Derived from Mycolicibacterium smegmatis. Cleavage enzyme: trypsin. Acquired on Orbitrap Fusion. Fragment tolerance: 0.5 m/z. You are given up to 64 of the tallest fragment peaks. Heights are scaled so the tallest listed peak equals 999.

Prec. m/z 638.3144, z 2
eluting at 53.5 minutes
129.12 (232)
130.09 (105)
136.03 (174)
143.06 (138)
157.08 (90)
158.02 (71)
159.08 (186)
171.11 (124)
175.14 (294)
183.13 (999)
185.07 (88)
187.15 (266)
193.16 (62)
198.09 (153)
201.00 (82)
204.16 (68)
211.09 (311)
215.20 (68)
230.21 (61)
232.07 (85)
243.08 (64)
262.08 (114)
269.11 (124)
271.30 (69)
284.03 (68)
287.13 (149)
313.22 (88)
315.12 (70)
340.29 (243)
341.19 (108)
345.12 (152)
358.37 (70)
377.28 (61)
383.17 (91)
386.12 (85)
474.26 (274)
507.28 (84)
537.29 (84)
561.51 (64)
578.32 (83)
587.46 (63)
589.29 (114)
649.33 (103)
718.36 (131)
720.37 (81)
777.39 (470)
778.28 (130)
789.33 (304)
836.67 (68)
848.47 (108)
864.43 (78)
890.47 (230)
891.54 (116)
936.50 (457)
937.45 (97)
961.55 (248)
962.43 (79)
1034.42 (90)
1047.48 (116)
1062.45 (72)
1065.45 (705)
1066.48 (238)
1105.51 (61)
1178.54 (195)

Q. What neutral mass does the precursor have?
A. In daltons, 1274.614, from (m/z − 1.00728) × 2.

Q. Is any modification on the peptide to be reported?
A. No modification to report.

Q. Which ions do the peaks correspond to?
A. 157.08 is y(1)-H2O, 175.14 is y(1), 183.13 is a(2), 193.16 is b(2)-H2O, 211.09 is b(2), 271.30 is y(2)-NH3, 340.29 is b(3), 345.12 is y(3), 474.26 is y(4), 589.29 is y(5), 718.36 is y(6), 789.33 is y(7), 936.50 is y(8), 937.45 is y(8) M+1, 1047.48 is y(9)-H2O, 1065.45 is y(9), 1066.48 is y(9) M+1, 1178.54 is y(10)

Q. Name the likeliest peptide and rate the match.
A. PIEFAEDEGIR
P(correct): 99%

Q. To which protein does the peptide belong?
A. Probable acetyl-CoA acetyltransferase (MSMEG_4920, A0R1Y7), residues 207 to 217.

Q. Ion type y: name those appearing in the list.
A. y1, y3, y4, y5, y6, y7, y8, y9 and y10.

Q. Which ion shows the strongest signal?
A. The peak at m/z 183.13 comes from a(2), that is, the first 2 residues (PI), charge 1+, minus CO.

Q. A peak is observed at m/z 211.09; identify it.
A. At m/z 211.09: b(2), corresponding to the first 2 residues (PI), charge 1+.